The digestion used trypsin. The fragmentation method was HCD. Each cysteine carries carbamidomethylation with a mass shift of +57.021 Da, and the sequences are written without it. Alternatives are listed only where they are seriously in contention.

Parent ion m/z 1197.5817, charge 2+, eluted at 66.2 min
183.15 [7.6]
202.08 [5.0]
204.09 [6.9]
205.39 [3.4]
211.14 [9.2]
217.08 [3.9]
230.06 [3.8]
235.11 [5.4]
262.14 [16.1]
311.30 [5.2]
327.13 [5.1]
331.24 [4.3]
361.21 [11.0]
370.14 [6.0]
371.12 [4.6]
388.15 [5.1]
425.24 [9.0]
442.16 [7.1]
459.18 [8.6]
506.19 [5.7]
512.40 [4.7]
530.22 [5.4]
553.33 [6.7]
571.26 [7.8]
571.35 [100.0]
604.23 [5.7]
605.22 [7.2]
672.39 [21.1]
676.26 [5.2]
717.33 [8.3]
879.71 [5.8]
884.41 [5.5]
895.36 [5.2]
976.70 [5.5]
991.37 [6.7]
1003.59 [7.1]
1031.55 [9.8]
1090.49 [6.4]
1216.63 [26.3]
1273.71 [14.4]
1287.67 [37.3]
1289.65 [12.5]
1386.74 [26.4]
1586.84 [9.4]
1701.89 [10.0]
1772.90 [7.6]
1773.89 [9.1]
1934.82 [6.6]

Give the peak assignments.
  262.14 y2
  361.21 y3
  571.35 y5
  672.39 y6
  1031.55 y9
  1216.63 y11
  1287.67 y12
  1386.74 y13
  1586.84 y15
  1701.89 y16
  1772.90 y17
  235.11 b2
  553.33 y5-H2O
  604.23 b6-H2O
  605.22 b6-NH3
  676.26 b7-NH3
  183.15 internal-PL-CO
  202.08 internal-NS
  211.14 internal-PL
  388.15 internal-ADNS
  425.24 internal-PLVD

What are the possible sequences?
YADNSAADSLVAGQMDLTPLVDK
Match probability: 99%

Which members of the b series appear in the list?
b2.

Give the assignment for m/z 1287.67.
m/z 1287.67 corresponds to y12, i.e. the last 12 residues (AGQMDLTPLVDK), charge 1+.

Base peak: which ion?
The signal at m/z 571.35 is annotated y5: the last 5 residues (PLVDK), charge 1+.

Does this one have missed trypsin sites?
There are none.